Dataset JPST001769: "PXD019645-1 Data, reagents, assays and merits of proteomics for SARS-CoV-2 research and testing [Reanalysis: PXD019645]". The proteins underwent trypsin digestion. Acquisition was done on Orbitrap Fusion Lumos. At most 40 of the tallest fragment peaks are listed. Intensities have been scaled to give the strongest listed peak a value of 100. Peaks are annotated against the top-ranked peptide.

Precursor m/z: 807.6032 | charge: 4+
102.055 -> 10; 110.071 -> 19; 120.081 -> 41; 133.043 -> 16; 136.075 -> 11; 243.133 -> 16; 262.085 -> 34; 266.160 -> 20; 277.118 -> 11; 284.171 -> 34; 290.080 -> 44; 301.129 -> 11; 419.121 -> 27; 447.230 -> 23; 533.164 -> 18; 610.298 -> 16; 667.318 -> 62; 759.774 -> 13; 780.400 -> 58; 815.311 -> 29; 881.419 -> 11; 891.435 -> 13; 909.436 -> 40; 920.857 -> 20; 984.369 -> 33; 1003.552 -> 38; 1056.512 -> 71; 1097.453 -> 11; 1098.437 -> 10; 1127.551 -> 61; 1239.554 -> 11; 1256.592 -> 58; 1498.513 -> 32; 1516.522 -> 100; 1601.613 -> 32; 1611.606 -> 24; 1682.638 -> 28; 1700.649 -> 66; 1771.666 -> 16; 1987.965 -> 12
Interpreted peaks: 284.171 = y2 +HK, 447.230 = y3 +Y, 610.298 = y4 +Y, 667.318 = y5 +G, 780.400 = y6 +L, 909.436 = y7 +E, 1056.512 = y8 +F, 1127.551 = y9 +A, 1256.592 = y10 +E, 290.080 = b2 +C[Carbamidomethyl]E, 419.121 = b3 +E, 533.164 = b4 +N, 1516.522 = b12, 815.311 = b13 2+ +L, 1700.649 = b14 +A, 1771.666 = b15 +A, 266.160 = y2-H2O, 891.435 = y7-H2O, 1239.554 = y10-NH3, 1498.513 = b12-H2O, 1611.606 = b13-H2O, 1682.638 = b14-H2O, 920.857 = b16-H2O 2+, 133.043 = a1, 262.085 = a2, 243.133 = LE internal, 277.118 = EF internal, 301.129 = YH internal, 102.055 = immonium E, 110.071 = immonium H, 120.081 = immonium F, 136.075 = immonium Y
Suggested sequence: C[Carbamidomethyl]EENPEFHNDEDLAASLEAFELGYYHK
Posterior probability: 99%
Precursor mass error: +0.3 ppm
Cleavages seen: 16 of 26
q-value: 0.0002
Measured neutral mass: 3226.384 Da